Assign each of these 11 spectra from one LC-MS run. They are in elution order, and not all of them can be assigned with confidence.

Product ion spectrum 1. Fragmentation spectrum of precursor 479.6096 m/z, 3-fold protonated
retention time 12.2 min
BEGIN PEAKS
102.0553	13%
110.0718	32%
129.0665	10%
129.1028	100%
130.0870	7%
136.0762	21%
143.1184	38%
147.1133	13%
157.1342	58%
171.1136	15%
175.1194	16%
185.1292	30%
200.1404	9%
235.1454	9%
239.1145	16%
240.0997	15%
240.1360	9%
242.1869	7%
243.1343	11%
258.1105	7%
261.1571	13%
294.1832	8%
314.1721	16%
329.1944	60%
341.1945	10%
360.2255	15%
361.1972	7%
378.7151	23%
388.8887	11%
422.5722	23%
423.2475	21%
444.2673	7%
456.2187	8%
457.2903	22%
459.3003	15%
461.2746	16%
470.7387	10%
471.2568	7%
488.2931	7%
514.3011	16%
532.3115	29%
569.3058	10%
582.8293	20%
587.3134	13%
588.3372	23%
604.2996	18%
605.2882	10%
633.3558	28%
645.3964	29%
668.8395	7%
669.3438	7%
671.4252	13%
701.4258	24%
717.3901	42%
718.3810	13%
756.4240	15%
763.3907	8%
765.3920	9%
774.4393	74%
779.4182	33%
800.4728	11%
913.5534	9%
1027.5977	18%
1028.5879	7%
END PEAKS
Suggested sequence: AVTHNLETLKPGR as its M+1 isotope
ID confidence: 99%
Formula: C62H106N20O19
Bonds covered: 9 of 12
From protein: aminomethyltransferase (gcvT, Q72BF2)
Location: 71-83
Measured neutral mass: 1435.807 Da (M+1 peak)
Labelled peaks: 102.0553 (immonium E), 110.0718 (immonium H), 143.1184 (a2), 171.1136 (b2), 175.1194 (y1), 329.1944 (y3), 388.8887 (y10+++), 422.5722 (y11+++), 457.2903 (y4), 514.3011 (y9++), 582.8293 (y10++), 633.3558 (y11++), 671.4252 (y6), 765.3920 (b7), 800.4728 (y7), 913.5534 (y8), 1027.5977 (y9)

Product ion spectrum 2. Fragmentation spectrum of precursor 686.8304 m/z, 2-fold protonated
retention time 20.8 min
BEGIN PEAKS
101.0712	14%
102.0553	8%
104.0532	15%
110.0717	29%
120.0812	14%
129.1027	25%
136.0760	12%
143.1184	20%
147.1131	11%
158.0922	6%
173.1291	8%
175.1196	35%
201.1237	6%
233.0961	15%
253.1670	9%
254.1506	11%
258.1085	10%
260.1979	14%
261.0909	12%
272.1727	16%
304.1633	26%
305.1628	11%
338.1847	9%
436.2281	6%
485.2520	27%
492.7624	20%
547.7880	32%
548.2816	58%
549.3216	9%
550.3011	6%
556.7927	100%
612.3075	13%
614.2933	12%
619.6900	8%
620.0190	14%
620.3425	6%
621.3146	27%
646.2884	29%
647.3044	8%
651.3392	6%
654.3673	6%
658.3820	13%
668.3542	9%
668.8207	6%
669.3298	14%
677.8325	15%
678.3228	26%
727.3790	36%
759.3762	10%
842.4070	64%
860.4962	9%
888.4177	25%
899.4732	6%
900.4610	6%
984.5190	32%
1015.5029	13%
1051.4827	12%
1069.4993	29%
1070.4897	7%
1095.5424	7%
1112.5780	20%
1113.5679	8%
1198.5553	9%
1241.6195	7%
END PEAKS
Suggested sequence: MEQK[Methyl]DIEYFR
ID confidence: 90%
Formula: C61H93N15O19S
Bonds covered: 9 of 9
From protein: RNA polymerase-binding transcription factor DksA (dksA, Q72A47)
Location: 1-10
Measured neutral mass: 1371.646 Da
Labelled peaks: 101.0712 (immonium Q), 102.0553 (immonium E), 104.0532 (immonium M), 120.0812 (immonium F), 136.0760 (immonium Y), 158.0922 (y1-NH3), 175.1196 (y1), 233.0961 (a2), 258.1085 (int EQ), 261.0909 (b2), 305.1628 (y2-NH3), 485.2520 (y3), 492.7624 (y7++), 547.7880 (y8-H2O++), 548.2816 (y8-NH3++), 556.7927 (y8++), 612.3075 (y9-H2O++), 614.2933 (y4), 621.3146 (y9++), 646.2884 (b5), 677.8325 (precursor-H2O++), 678.3228 (precursor-NH3++), 727.3790 (y5), 759.3762 (b6), 842.4070 (y6), 888.4177 (b7), 984.5190 (y7), 1051.4827 (b8), 1095.5424 (y8-NH3), 1112.5780 (y8), 1198.5553 (b9), 1241.6195 (y9)

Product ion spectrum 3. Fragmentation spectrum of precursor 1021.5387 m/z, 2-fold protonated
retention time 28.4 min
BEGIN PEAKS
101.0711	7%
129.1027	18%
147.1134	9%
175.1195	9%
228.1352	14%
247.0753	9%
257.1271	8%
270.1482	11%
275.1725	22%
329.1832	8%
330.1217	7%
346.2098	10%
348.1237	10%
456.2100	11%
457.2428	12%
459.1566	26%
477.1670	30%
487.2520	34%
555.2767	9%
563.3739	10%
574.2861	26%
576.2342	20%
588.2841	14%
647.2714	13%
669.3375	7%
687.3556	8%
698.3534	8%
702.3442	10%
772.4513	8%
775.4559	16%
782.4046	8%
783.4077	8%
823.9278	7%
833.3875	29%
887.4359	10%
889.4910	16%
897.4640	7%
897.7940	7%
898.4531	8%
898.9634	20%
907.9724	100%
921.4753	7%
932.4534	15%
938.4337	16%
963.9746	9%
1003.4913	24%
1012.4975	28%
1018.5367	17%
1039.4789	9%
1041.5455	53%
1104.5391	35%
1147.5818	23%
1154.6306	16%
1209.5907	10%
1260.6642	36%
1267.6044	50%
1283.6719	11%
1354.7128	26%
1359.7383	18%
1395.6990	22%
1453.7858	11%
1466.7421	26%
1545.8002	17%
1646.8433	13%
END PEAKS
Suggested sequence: SLQQMVAELPGDRQAAAQK as its M+1 isotope
ID confidence: 99%
Formula: C85H145N27O29S
Bonds covered: 11 of 18
From protein: Zinc resistance-associated protein (DVU_0036, Q72G25)
Location: 37-55
Measured neutral mass: 2041.063 Da (M+1 peak)
Labelled peaks: 101.0711 (immonium Q), 129.1027 (y1-H2O), 147.1134 (y1), 275.1725 (y2), 329.1832 (b3), 346.2098 (y3), 457.2428 (b4), 588.2841 (b5), 669.3375 (b6-H2O), 687.3556 (b6), 772.4513 (y7), 887.4359 (b8), 1041.5455 (y10), 1154.6306 (y11), 1283.6719 (y12), 1354.7128 (y13), 1453.7858 (y14)

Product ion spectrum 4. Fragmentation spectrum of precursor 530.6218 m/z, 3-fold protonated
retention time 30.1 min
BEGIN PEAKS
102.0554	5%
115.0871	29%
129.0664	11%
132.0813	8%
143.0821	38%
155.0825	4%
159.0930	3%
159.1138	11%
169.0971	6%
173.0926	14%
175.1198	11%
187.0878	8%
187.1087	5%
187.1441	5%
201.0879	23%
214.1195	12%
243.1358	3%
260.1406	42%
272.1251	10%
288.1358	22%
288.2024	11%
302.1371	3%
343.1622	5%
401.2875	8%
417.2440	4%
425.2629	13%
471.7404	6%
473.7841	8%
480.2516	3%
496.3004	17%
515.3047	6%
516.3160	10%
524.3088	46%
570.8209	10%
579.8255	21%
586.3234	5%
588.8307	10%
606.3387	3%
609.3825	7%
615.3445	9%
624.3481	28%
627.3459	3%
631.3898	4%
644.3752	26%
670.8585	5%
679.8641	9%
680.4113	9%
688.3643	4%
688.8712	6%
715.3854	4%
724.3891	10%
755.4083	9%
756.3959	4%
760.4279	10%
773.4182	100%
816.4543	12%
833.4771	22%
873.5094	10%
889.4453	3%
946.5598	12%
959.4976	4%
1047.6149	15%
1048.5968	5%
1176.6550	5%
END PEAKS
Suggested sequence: AAAEAETIH[Oxidation]ALAHLR
ID confidence: 75%
Measured neutral mass: 1588.844 Da
Labelled peaks: 102.0554 (immonium E), 115.0871 (a2), 143.0821 (b2), 173.0926 (int AE-CO), 175.1198 (y1), 201.0879 (int AE), 214.1195 (b3), 272.1251 (int AAE), 288.2024 (y2), 302.1371 (int AET), 343.1622 (b4), 417.2440 (y7++), 425.2629 (y3), 473.7841 (y8++), 496.3004 (y4), 515.3047 (y9-H2O++), 524.3088 (y9++), 579.8255 (y10-H2O++), 588.8307 (y10++), 609.3825 (y5), 615.3445 (y11-H2O++), 624.3481 (y11++), 679.8641 (y12-H2O++), 688.8712 (y12++), 715.3854 (y13-H2O++), 724.3891 (y13++), 816.4543 (y7-NH3), 833.4771 (y7), 946.5598 (y8), 1047.6149 (y9), 1176.6550 (y10)

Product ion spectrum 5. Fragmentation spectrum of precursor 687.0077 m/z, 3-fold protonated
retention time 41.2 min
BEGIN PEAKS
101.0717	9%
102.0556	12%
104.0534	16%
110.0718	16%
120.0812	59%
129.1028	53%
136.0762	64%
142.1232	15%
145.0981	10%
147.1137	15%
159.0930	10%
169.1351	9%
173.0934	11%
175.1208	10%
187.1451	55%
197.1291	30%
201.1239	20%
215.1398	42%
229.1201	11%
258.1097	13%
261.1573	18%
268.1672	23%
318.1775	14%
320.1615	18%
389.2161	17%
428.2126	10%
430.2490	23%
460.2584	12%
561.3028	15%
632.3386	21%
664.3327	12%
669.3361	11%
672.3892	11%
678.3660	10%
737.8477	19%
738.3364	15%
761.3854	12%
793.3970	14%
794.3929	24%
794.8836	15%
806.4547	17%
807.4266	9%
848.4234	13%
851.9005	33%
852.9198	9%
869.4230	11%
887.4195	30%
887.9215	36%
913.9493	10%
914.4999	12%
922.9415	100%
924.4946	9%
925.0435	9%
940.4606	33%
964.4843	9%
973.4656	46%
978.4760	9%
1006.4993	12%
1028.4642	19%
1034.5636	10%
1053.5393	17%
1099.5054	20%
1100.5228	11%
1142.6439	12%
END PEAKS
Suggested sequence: LTAADLFDLAGTSEATAAGNK with a sodium ion in place of a proton (+21.982 Da) (unlocalised)
ID confidence: 90%
From protein: Hemolysin-type calcium-binding repeat protein (DVU_1012, Q72DB7)
Location: 2961-2981
Measured neutral mass: 2058.001 Da
Labelled peaks: 102.0556 (immonium E), 120.0812 (immonium F), 129.1028 (y1-H2O), 145.0981 (int TA-CO), 147.1137 (y1), 173.0934 (int TA), 187.1451 (a2), 197.1291 (b2-H2O), 201.1239 (int DL-CO), 215.1398 (b2), 229.1201 (int DL), 258.1097 (int AAD), 261.1573 (y2), 268.1672 (b3-H2O), 318.1775 (y3), 389.2161 (y4), 460.2584 (y5), 561.3028 (y6), 632.3386 (y7), 737.8477 (y15++), 761.3854 (y8), 794.3929 (y16++), 848.4234 (y9), 851.9005 (y17++), 869.4230 (b8), 887.4195 (y18++), 887.9215 (y18++ isotope), 913.9493 (y19-H2O++), 922.9415 (y19++), 964.4843 (b9-H2O), 973.4656 (y20++), 1006.4993 (y11), 1053.5393 (b10)

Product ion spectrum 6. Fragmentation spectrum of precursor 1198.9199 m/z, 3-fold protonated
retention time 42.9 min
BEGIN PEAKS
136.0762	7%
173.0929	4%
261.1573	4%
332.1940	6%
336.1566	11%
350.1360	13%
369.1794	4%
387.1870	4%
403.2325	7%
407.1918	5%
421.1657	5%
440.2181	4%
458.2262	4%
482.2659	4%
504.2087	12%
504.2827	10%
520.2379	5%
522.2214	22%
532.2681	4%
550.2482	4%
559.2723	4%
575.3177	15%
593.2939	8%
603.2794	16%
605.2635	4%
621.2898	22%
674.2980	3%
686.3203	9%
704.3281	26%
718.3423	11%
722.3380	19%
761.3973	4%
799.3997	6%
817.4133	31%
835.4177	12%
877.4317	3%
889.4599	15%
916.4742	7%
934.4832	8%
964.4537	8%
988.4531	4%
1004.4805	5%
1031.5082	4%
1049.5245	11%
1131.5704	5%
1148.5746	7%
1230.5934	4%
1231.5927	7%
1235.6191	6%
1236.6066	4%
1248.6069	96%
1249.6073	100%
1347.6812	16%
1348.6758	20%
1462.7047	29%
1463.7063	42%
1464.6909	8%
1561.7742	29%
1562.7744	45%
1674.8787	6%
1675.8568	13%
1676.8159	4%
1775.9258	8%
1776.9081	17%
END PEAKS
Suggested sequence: GIATASEQ[Deamidated]QSAASEEINKSVEQVSAISAETAQAMR as its M+1 isotope
ID confidence: 15%
Competing matches: GIATASEQQ[Deamidated]SAASEEINKSVEQVSAISAETAQAMR as its M+1 isotope (confidence 15%); GIATASEQQSAASEEINKSVEQ[Deamidated]VSAISAETAQAMR as its M+1 isotope (confidence 10%); GIATASEQQSAASEEINKSVEQVSAISAETAQAMR as its M+2 isotope (confidence 5%)
Measured neutral mass: 3593.738 Da (M+1 peak)
Labelled peaks, taking the likeliest candidate: 559.2723 (y5-NH3), 877.4317 (y8), 964.4537 (y9), 1131.5704 (y21++), 1148.5746 (y11), 1230.5934 (y23-H2O++), 1235.6191 (y12), 1462.7047 (y14), 1463.7063 (y14 isotope), 1676.8159 (y32++)

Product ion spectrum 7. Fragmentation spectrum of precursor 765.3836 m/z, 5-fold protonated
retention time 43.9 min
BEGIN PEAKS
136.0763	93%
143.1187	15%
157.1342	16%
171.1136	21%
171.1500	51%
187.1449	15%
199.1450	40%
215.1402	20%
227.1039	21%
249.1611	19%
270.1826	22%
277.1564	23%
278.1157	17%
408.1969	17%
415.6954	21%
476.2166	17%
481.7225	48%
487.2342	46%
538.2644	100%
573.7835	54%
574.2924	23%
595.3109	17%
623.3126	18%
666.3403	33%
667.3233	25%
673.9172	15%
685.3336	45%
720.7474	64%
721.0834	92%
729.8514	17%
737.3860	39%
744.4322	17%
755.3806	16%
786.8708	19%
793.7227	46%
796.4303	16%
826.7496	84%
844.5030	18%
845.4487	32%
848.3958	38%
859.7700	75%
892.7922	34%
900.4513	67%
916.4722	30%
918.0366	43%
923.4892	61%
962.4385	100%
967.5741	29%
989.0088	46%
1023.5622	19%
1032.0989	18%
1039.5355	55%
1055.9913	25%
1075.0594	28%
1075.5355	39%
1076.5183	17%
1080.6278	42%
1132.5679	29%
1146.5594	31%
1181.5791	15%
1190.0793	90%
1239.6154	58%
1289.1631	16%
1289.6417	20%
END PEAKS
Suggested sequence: RSDGAPTYNLAVVVDDATMGVTHVLRGDDHLSNTPK as its M+1 isotope
ID confidence: 90%
Formula: C162H261N49O56S
Bonds covered: 17 of 35
From protein: Glutamate--tRNA ligase (gltX, Q728Q1)
Location: 173-208
Measured neutral mass: 3821.882 Da (M+1 peak)
Labelled peaks: 136.0763 (immonium Y), 143.1187 (int AV-CO), 171.1136 (int AV), 171.1500 (int VV-CO), 199.1450 (int VV), 270.1826 (int AVV), 278.1157 (int YN), 415.6954 (b8-H2O++), 476.2166 (int PTYN), 481.7225 (b9++), 487.2342 (b5), 538.2644 (b10++), 573.7835 (b11++), 623.3126 (b12++), 667.3233 (b7-H2O), 685.3336 (b7), 755.3806 (y21+++), 793.7227 (y22+++), 796.4303 (y7), 826.7496 (y23+++), 845.4487 (y15++), 848.3958 (b8), 859.7700 (y24+++), 892.7922 (y25+++), 916.4722 (y26+++), 923.4892 (y17++), 962.4385 (b9), 989.0088 (y18++), 1039.5355 (y19++), 1075.0594 (y20++), 1075.5355 (b10), 1132.5679 (y21++), 1146.5594 (b11), 1181.5791 (y22-NH3++), 1190.0793 (y22++), 1239.6154 (y11), 1289.1631 (y24++)

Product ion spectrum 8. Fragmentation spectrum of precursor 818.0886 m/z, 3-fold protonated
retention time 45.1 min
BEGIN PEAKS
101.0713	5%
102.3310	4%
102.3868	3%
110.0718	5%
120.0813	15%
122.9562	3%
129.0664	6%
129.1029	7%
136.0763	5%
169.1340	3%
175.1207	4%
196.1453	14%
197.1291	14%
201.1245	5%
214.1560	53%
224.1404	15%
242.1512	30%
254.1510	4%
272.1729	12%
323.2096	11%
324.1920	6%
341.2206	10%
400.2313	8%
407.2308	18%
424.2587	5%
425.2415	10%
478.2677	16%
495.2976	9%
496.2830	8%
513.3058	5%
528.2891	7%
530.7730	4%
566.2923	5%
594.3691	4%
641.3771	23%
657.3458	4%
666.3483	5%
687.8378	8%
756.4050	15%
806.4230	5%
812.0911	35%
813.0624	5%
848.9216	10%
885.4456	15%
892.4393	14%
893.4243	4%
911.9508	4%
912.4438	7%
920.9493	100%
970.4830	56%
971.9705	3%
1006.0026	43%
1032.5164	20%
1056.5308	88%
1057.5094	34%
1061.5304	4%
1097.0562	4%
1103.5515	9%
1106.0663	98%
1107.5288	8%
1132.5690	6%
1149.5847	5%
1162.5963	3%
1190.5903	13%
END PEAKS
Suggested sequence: none found
Measured neutral mass: 2451.244 Da

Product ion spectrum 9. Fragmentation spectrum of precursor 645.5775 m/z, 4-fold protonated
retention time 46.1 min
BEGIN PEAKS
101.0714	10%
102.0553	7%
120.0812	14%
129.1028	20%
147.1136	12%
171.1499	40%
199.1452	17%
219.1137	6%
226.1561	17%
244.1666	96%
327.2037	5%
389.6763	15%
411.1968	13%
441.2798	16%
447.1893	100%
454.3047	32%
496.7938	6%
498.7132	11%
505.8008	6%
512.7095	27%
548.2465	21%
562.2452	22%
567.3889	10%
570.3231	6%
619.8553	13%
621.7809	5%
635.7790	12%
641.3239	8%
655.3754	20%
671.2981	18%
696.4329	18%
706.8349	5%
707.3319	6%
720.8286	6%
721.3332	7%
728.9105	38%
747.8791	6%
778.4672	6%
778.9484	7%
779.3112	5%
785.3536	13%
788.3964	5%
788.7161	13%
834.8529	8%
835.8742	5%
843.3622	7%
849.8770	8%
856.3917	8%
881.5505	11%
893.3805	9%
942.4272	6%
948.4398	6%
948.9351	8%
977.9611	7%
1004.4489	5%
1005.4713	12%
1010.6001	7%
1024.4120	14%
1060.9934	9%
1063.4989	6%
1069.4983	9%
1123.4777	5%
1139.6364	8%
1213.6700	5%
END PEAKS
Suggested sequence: VVQNAIDDMVFAVEEGKEIPLPK with a calcium ion in place of two protons (+37.947 Da) (unlocalised)
ID confidence: 90%
From protein: F420-dependent methylenetetrahydromethanopterin dehydrogenase (mtd, Q6M099)
Location: 152-174
Measured neutral mass: 2578.281 Da
Labelled peaks: 101.0714 (immonium Q), 102.0553 (immonium E), 120.0812 (immonium F), 129.1028 (y1-H2O), 147.1136 (y1), 171.1499 (a2), 199.1452 (b2), 219.1137 (int FA), 226.1561 (y2-H2O), 244.1666 (y2), 327.2037 (b3), 441.2798 (y8++), 454.3047 (y4), 496.7938 (y9-H2O++), 505.8008 (y9++), 567.3889 (y5), 570.3231 (y10++), 619.8553 (y11++), 641.3239 (precursor-NH3++++), 655.3754 (y12++), 696.4329 (y6), 728.9105 (y13++), 881.5505 (y8), 893.3805 (b8), 942.4272 (b17++), 977.9611 (y17++), 1010.6001 (y9), 1024.4120 (b9), 1063.4989 (b19++), 1123.4777 (b10), 1139.6364 (y10)

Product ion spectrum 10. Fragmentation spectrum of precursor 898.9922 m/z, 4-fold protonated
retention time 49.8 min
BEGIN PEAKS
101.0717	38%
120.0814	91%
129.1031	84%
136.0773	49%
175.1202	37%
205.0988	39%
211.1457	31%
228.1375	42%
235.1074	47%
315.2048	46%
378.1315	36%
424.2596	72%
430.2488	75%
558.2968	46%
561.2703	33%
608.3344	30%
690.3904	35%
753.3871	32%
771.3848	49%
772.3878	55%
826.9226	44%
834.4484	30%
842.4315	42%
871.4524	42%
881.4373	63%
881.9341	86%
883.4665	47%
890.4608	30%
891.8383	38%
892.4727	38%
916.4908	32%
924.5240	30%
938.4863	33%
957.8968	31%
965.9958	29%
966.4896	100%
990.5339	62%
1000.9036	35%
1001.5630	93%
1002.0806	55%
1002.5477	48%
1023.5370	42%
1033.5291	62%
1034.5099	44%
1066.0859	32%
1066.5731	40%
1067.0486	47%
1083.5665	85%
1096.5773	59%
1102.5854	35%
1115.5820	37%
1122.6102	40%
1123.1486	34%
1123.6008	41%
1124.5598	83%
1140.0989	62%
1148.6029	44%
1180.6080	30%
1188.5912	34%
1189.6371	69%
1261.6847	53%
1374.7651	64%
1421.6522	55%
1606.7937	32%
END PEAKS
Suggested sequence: LHPLAGTPEAQVVLTDALLFPWERLDAAHPWK as its M+1 isotope
ID confidence: 90%
Formula: C169H255N43O44
Bonds covered: 10 of 31
From protein: Ribosomal RNA small subunit methyltransferase A (rsmA, Q72B41)
Location: 72-103
Measured neutral mass: 3591.940 Da (M+1 peak)
Labelled peaks: 101.0717 (immonium Q), 120.0814 (immonium F), 129.1031 (y1-H2O), 430.2488 (y3), 558.2968 (b11++), 690.3904 (b7), 753.3871 (y12++), 826.9226 (y13++), 883.4665 (y14++), 916.4908 (b9), 1083.5665 (y18++), 1115.5820 (b11), 1140.0989 (y19++), 1189.6371 (y20++)

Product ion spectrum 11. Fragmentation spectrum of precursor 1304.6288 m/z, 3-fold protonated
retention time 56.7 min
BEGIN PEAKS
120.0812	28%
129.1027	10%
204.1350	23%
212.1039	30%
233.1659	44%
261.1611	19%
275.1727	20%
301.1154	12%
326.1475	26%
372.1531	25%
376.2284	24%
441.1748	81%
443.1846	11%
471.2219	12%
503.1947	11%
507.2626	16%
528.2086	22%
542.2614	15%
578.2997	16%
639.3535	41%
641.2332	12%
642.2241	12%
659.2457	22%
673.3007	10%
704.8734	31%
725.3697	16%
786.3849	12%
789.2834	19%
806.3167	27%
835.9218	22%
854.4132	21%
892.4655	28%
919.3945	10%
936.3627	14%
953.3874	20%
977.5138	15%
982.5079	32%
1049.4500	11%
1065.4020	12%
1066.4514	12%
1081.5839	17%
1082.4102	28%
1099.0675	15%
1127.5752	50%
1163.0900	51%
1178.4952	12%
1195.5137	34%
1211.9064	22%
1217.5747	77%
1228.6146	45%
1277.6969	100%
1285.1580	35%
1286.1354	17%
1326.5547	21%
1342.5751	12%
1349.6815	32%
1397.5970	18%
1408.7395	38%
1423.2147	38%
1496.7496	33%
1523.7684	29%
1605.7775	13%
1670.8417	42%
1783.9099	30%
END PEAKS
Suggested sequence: LFPNNDSMFFELMAGGADAVIFDMPVVKEFAMTAGK as its M+1 isotope
ID confidence: 95%
Formula: C178H268N40O51S4
Bonds covered: 24 of 35
From protein: Glutamine ABC transporter, periplasmic glutamine-binding protein (glnH, Q72FV6)
Location: 157-192
Measured neutral mass: 3910.865 Da (M+1 peak)
Labelled peaks: 120.0812 (immonium F), 129.1027 (y1-H2O), 204.1350 (y2), 212.1039 (int PN), 233.1659 (a2), 261.1611 (b2), 275.1727 (y3), 301.1154 (int GGAD), 326.1475 (int PNN), 441.1748 (int PNND), 507.2626 (y5), 528.2086 (int PNNDS), 578.2997 (y6), 639.3535 (y12++), 659.2457 (int PNNDSM), 704.8734 (y13++), 725.3697 (y7), 835.9218 (y15++), 854.4132 (y8), 892.4655 (y16++), 919.3945 (b8), 977.5138 (y18++), 982.5079 (y9), 1049.4500 (b9-NH3), 1081.5839 (y10), 1099.0675 (y21++), 1127.5752 (y22++), 1163.0900 (y23++), 1217.5747 (y34+++), 1228.6146 (y24++), 1277.6969 (y12), 1285.1580 (y25++), 1342.5751 (b11), 1349.6815 (y26++), 1408.7395 (y13), 1423.2147 (y27++), 1496.7496 (y28++), 1523.7684 (y14), 1605.7775 (y30++), 1670.8417 (y15), 1783.9099 (y16)

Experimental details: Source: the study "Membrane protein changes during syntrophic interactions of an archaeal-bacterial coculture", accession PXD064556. The study covers Nitratidesulfovibrio vulgaris str. Hildenborough and Methanococcus maripaludis S2. Sample conditions: material: whole cells; medium: CCMA medium, anaerobic, 37 °C; time: stationary phase. Protein cleavage by trypsin. Setup: Orbitrap Exploris 480, HCD.